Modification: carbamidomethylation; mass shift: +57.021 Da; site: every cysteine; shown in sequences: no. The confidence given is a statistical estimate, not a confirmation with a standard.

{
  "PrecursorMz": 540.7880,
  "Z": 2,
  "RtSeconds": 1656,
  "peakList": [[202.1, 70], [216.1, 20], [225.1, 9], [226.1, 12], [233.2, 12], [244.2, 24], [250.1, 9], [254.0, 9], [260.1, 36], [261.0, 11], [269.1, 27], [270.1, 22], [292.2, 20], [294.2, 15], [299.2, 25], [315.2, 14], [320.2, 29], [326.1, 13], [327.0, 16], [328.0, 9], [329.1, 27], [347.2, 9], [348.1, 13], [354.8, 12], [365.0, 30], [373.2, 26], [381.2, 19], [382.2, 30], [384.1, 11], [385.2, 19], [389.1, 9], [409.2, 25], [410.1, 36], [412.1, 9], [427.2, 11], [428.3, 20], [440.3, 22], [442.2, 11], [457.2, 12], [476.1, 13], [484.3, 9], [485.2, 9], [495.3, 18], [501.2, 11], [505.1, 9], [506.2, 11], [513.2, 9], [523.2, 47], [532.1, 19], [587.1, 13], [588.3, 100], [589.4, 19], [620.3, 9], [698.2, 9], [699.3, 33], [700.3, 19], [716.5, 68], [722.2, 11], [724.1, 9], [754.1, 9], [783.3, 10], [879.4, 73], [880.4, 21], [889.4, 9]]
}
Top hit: SNYQSQLLK
Estimated confidence: confident, 99%
Mods: none
Elemental formula: C47H77N13O16
Calculated monoisotopic mass: 1079.5611 Da
Precursor error: +0.3 ppm
Bond coverage: 6 of 8
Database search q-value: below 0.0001
From protein: HTH-type transcriptional regulator CysL (cysL, P39647)
Observed mass: 1079.561 Da
Stretches of unproven order: S1-N2, L8-K9
Annotation: b2 202.1, y2 260.1, b3-17 348.1, b3 365.0, y3 373.2, y7(2+) 440.3, b4-17 476.1, y4-17 484.3, y4 501.2, y5 588.3, y5 isotope 589.4, y6 716.5, y7 879.4, y7 isotope 880.4

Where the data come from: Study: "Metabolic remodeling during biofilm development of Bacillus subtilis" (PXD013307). Taxon: Bacillus subtilis subsp. subtilis NCIB 3610 = ATCC 6051 = DSM 10. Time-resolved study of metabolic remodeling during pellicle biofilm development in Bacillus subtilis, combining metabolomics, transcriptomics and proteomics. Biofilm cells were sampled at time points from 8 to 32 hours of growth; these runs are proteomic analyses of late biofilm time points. The digestion used trypsin. Spectra were acquired by HCD fragmentation. Fragment m/z values are accurate only to about 0.5.